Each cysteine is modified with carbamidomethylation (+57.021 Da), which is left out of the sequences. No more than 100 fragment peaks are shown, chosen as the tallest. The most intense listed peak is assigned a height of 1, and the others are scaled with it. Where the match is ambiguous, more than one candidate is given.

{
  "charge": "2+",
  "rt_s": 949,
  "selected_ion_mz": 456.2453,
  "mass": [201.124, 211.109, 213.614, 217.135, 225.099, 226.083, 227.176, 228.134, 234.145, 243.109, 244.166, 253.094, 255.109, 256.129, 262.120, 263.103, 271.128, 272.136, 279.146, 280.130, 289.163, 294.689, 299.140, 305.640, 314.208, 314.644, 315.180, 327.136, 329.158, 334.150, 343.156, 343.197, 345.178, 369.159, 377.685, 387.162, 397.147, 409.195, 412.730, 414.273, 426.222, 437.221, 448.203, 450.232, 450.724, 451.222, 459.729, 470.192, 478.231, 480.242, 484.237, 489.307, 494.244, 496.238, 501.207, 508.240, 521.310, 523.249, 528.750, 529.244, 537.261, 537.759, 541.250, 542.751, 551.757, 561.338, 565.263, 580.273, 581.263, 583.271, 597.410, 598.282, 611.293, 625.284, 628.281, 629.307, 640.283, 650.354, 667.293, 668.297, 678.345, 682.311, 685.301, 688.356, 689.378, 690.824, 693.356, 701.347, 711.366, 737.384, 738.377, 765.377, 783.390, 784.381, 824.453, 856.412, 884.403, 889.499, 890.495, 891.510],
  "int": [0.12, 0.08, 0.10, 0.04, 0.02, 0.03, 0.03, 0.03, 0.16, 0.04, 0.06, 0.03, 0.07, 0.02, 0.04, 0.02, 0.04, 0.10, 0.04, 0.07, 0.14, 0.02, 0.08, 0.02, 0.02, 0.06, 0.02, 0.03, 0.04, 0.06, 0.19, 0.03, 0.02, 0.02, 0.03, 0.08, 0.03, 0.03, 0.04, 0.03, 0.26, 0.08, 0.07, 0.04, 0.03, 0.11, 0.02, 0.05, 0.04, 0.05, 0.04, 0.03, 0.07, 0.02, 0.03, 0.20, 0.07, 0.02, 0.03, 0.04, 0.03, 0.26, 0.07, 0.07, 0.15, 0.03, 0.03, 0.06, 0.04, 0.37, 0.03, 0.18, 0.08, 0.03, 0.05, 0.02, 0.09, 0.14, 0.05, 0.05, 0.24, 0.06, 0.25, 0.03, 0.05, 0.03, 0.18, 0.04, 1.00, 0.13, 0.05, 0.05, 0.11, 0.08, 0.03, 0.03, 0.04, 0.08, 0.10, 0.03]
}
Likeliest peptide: SILNVESK and a sodium ion in place of a proton (+21.982 Da), position not fixed by the fragments (fairly high)
Source protein: Apolipophorin isoform X1 (LOC113521068, A0A6J1X726) | Location: 216-223 | Protein's organism: Galleria mellonella | Observed mass: 910.476 Da
Fragment annotation: 201.12 b2; 234.15 y2; 314.21 b3; 412.73 y7++; 478.23 int LNVE(na); 484.24 y4; 580.27 y5-H2O; 598.28 y5; 650.35 a6; 678.35 b6; 693.36 y6-H2O; 711.37 y6; 737.38 a7; 765.38 b7; 824.45 y7

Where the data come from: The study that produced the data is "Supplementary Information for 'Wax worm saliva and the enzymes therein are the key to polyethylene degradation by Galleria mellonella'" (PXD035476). Sample origin: Galleria mellonella. The digest was prepared with trypsin. The peptides were measured on Q Exactive HF.